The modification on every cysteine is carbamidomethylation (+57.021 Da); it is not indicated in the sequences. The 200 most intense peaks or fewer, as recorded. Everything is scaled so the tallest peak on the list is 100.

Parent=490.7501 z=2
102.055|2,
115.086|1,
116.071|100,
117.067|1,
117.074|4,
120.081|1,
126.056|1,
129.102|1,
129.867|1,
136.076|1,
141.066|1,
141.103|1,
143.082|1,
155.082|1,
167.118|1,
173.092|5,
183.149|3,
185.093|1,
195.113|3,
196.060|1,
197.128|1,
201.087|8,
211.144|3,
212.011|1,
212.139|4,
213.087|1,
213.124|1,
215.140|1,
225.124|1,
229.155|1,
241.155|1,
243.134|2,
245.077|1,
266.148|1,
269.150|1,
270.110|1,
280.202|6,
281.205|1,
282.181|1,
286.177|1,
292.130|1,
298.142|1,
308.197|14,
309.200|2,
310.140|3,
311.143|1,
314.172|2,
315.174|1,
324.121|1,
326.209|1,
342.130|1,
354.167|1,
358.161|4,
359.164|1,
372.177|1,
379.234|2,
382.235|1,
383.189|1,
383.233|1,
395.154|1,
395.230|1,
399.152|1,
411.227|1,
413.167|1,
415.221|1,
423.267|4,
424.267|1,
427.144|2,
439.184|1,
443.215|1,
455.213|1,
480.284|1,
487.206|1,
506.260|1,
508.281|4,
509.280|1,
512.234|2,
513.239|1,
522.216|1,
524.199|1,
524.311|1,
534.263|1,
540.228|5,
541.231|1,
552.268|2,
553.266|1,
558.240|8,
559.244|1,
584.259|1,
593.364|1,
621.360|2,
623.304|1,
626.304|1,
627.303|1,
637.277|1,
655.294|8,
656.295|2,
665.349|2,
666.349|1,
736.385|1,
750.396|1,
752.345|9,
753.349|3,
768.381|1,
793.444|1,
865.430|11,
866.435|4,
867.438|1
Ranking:
1. AEIEDPPIP (90%)
PTMs: none; Elemental formula: C44H69N9O16; Share of listed intensity explained: 81%; Measured neutral mass: 979.486 Da; Order not shown by the fragments: A1-E2
Fragment ions: y1 116.071 | y2 229.155 | y3 326.209 | y4 423.267 | b2 201.087 | b3 314.172 | b4 443.215 | b5 558.240 | b6 655.294 | b7 752.345 | b8 865.430 | y2-H2O 211.144 | y3-H2O 308.197 | b5-H2O 540.228 | b6-H2O 637.277 | a2 173.092 | a3 286.177 | a4 415.221 | a6 627.303 | int(PP-CO) 167.118 | int(DP-CO) 185.093 | int(PP) 195.113 | int(DP) 213.087 | int(EI-CO) 215.140 | int(EI-H2O) 225.124 | int(EI) 243.134 | int(ED) 245.077 | int(DPP) 310.140 | int(EDP-H2O) 324.121 | int(EDP) 342.130 | int(EIE-H2O) 354.167 | int(IED) 358.161 | int(EIE) 372.177 | int(EDPP) 439.184 | int(IEDP) 455.213 | int(EIED) 487.206 | Imm-E 102.055 | y1 13C 117.074 | y3-H2O 13C 309.200 | int(DPP) 13C 311.143 | b3 13C 315.174 | int(IED) 13C 359.164 | y4 13C 424.267 | b5-H2O 13C 541.231 | b5 13C 559.244 | b6 13C 656.295 | b7 13C 753.349 | b8 13C 866.435 | b8 13C2 867.438

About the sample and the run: Species sampled: Homo sapiens. Experimental condition: strain: HCT116; material: cells; extract: HLA class I bound peptides (immunoprecipitation); method: Q Exactive. Fragmentation | HCD.